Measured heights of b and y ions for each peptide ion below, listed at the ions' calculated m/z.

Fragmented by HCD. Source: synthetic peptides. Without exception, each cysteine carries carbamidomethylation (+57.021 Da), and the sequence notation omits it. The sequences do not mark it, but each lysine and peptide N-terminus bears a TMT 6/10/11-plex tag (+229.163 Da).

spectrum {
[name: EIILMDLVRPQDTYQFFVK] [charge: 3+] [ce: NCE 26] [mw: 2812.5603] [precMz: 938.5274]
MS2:
#1 359.21 = 310 [b1]
#2 376.28 = 490 [y1]
#3 472.30 = 260 [b2]
#4 475.34 = 160 [y2]
#5 585.38 = 270 [b3]
#6 622.41 = 150 [y3]
#7 656.90 = 280 [b9 2+]
#8 698.46 = 190 [b4]
#9 751.40 = 70 [y10 2+]
#10 769.48 = 160 [y4]
#11 826.97 = 869 [b12 2+]
#12 877.49 = 70 [b13 2+]
#13 878.98 = 30 [y12 2+]
#14 897.54 = 80 [y5]
#15 935.52 = 999 [y13 2+]
#16 944.53 = 579 [b6]
#17 959.02 = 50 [b14 2+]
#18 993.04 = 90 [y14 2+]
#19 1023.05 = 170 [b15 2+]
#20 1057.62 = 110 [b7]
#21 1058.56 = 230 [y15 2+]
#22 1060.60 = 120 [y6]
#23 1096.58 = 190 [b16 2+]
#24 1115.10 = 300 [y16 2+]
#25 1156.68 = 110 [b8]
#26 1161.65 = 410 [y7]
#27 1170.12 = 220 [b17 2+]
#28 1171.64 = 280 [y17 2+]
#29 1219.65 = 180 [b18 2+]
#30 1228.18 = 310 [y18 2+]
#31 1276.68 = 50 [y8]
#32 1312.79 = 50 [b9]
#33 1501.79 = 180 [y10]
}

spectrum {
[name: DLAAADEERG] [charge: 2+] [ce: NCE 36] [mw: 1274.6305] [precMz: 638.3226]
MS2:
#1 232.14 = 330 [y2]
#2 345.20 = 599 [b1]
#3 361.18 = 789 [y3]
#4 458.28 = 270 [b2]
#5 490.23 = 999 [y4]
#6 529.32 = 519 [b3]
#7 600.36 = 310 [b4]
#8 600.81 = 230 [b9 2+]
#9 671.39 = 250 [b5]
#10 747.33 = 190 [y7]
#11 786.42 = 949 [b6]
#12 818.36 = 290 [y8]
#13 915.46 = 400 [b7]
#14 931.45 = 450 [y9]
#15 1044.50 = 170 [b8]
}

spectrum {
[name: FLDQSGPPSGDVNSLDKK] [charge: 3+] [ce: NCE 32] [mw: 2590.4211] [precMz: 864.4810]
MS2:
#1 367.27 = 999 [y2 2+]
#2 376.28 = 174 [y1]
#3 377.24 = 238 [b1]
#4 424.78 = 63 [y3 2+]
#5 481.33 = 63 [y4 2+]
#6 490.32 = 190 [b2]
#7 524.84 = 159 [y5 2+]
#8 581.86 = 143 [y6 2+]
#9 605.35 = 777 [b3]
#10 631.40 = 650 [y7 2+]
#11 688.91 = 32 [y8 2+]
#12 717.42 = 79 [y9 2+]
#13 733.41 = 206 [b4]
#14 733.53 = 174 [y2]
#15 760.94 = 32 [y10 2+]
#16 809.46 = 111 [y11 2+]
#17 820.44 = 254 [b5]
#18 848.56 = 127 [y3]
#19 857.99 = 587 [y12 2+]
#20 877.46 = 539 [b6]
#21 886.50 = 412 [y13 2+]
#22 930.02 = 254 [y14 2+]
#23 961.64 = 63 [y4]
#24 974.51 = 48 [b7]
#25 994.05 = 349 [y15 2+]
#26 1048.68 = 95 [y5]
#27 1051.56 = 174 [y16 2+]
#28 1108.10 = 127 [y17 2+]
#29 1108.58 = 190 [b17 2+]
#30 1158.60 = 48 [b9]
#31 1162.72 = 111 [y6]
#32 1215.62 = 32 [b10]
#33 1261.79 = 48 [y7]
#34 1330.65 = 222 [b11]
#35 1376.81 = 16 [y8]
#36 1429.72 = 32 [b12]
#37 1433.84 = 32 [y9]
#38 1520.87 = 32 [y10]
#39 1543.76 = 16 [b13]
#40 1617.92 = 63 [y11]
#41 1714.97 = 16 [y12]
#42 1858.90 = 95 [b16]
}

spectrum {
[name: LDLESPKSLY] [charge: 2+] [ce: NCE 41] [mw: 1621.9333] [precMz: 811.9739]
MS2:
#1 343.25 = 200 [b1]
#2 458.28 = 999 [b2]
#3 571.37 = 250 [b3]
#4 621.38 = 130 [b7 2+]
#5 664.89 = 110 [b8 2+]
#6 700.41 = 490 [b4]
#7 721.44 = 30 [b9 2+]
#8 739.46 = 50 [y4]
#9 787.44 = 280 [b5]
#10 836.51 = 370 [y5]
#11 884.49 = 20 [b6]
#12 923.54 = 170 [y6]
#13 1052.58 = 50 [y7]
#14 1165.67 = 70 [y8]
#15 1280.69 = 50 [y9]
}

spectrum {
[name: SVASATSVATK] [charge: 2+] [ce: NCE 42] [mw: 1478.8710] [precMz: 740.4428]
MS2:
#1 317.20 = 999 [b1]
#2 376.28 = 559 [y1]
#3 416.27 = 519 [b2]
#4 477.32 = 220 [y2]
#5 487.31 = 310 [b3]
#6 548.36 = 250 [y3]
#7 574.34 = 280 [b4]
#8 645.38 = 230 [b5]
#9 734.46 = 120 [y5]
#10 746.42 = 140 [b6]
#11 833.46 = 190 [b7]
#12 835.51 = 130 [y6]
#13 932.53 = 90 [b8]
#14 993.58 = 80 [y8]
#15 1003.56 = 60 [b9]
#16 1064.61 = 140 [y9]
}

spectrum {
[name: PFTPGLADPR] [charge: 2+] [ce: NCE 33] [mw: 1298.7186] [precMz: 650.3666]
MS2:
#1 175.12 = 60 [y1]
#2 272.17 = 999 [y2]
#3 474.29 = 30 [b2]
#4 575.34 = 60 [b3]
#5 1028.56 = 150 [b8]
}

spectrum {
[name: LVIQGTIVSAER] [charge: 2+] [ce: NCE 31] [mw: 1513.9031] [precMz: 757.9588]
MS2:
#1 175.12 = 490 [y1]
#2 304.16 = 30 [y2]
#3 343.25 = 999 [b1]
#4 375.20 = 50 [y3]
#5 442.32 = 839 [b2]
#6 462.23 = 90 [y4]
#7 555.41 = 430 [b3]
#8 561.30 = 60 [y5]
#9 674.38 = 40 [y6]
#10 683.47 = 270 [b4]
#11 775.43 = 50 [y7]
#12 832.45 = 290 [y8]
#13 841.53 = 140 [b6]
#14 954.62 = 100 [b7]
#15 960.51 = 280 [y9]
#16 1053.69 = 100 [b8]
#17 1073.59 = 330 [y10]
#18 1172.66 = 280 [y11]
#19 1340.80 = 70 [b11]
}

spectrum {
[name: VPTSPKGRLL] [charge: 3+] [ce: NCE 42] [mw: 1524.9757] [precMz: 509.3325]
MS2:
#1 132.10 = 40 [y1]
#2 245.19 = 40 [y2]
#3 329.24 = 819 [b1]
#4 401.29 = 10 [y3]
#5 426.29 = 20 [b2]
#6 456.81 = 90 [y6 2+]
#7 458.31 = 40 [y4]
#8 500.33 = 60 [y7 2+]
#9 527.34 = 110 [b3]
#10 534.84 = 90 [b6 2+]
#11 550.85 = 60 [y8 2+]
#12 563.36 = 50 [b7 2+]
#13 599.38 = 999 [y9 2+]
#14 614.37 = 100 [b4]
#15 912.62 = 50 [y6]
#16 999.65 = 40 [y7]
#17 1100.70 = 40 [y8]
#18 1197.75 = 80 [y9]
}

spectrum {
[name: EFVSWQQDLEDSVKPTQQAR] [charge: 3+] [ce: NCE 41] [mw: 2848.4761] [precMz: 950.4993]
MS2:
#1 175.12 = 360 [y1]
#2 246.16 = 100 [y2]
#3 359.21 = 999 [b1]
#4 374.21 = 80 [y3]
#5 502.27 = 80 [y4]
#6 506.28 = 909 [b2]
#7 529.32 = 80 [y7 2+]
#8 578.85 = 30 [y8 2+]
#9 603.32 = 50 [y5]
#10 605.35 = 629 [b3]
#11 622.37 = 310 [y9 2+]
#12 679.88 = 50 [y10 2+]
#13 692.38 = 589 [b4]
#14 700.37 = 559 [y6]
#15 800.95 = 60 [y12 2+]
#16 878.46 = 120 [b5]
#17 1006.52 = 80 [b6]
#18 1057.63 = 60 [y7]
#19 1134.58 = 20 [b7]
#20 1156.70 = 20 [y8]
#21 1243.73 = 120 [y9]
#22 1249.61 = 60 [b8]
#23 1358.76 = 40 [y10]
#24 1487.80 = 30 [y11]
}

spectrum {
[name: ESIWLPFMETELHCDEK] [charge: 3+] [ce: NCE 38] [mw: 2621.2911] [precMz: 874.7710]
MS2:
#1 359.21 = 90 [b1]
#2 376.28 = 170 [y1]
#3 390.69 = 10 [y4 2+]
#4 446.24 = 130 [b2]
#5 459.22 = 310 [y5 2+]
#6 505.32 = 300 [y2]
#7 515.76 = 50 [y6 2+]
#8 559.33 = 370 [b3]
#9 580.28 = 20 [y7 2+]
#10 620.35 = 230 [y3]
#11 630.81 = 50 [y8 2+]
#12 695.33 = 20 [y9 2+]
#13 745.41 = 649 [b4]
#14 760.85 = 30 [y10 2+]
#15 780.38 = 609 [y4]
#16 834.38 = 10 [y11 2+]
#17 858.49 = 999 [b5]
#18 882.91 = 110 [y12 2+]
#19 917.43 = 410 [y5]
#20 921.97 = 10 [b13 2+]
#21 939.45 = 20 [y13 2+]
#22 955.55 = 20 [b6]
#23 1030.52 = 120 [y6]
#24 1032.49 = 10 [y14 2+]
#25 1059.50 = 20 [b15 2+]
#26 1102.61 = 140 [b7]
#27 1159.56 = 50 [y7]
#28 1233.65 = 50 [b8]
#29 1260.61 = 70 [y8]
#30 1362.70 = 30 [b9]
#31 1389.65 = 40 [y9]
#32 1463.74 = 10 [b10]
#33 1520.69 = 20 [y10]
#34 1592.79 = 50 [b11]
#35 1667.76 = 10 [y11]
#36 1705.87 = 20 [b12]
#37 1764.81 = 40 [y12]
}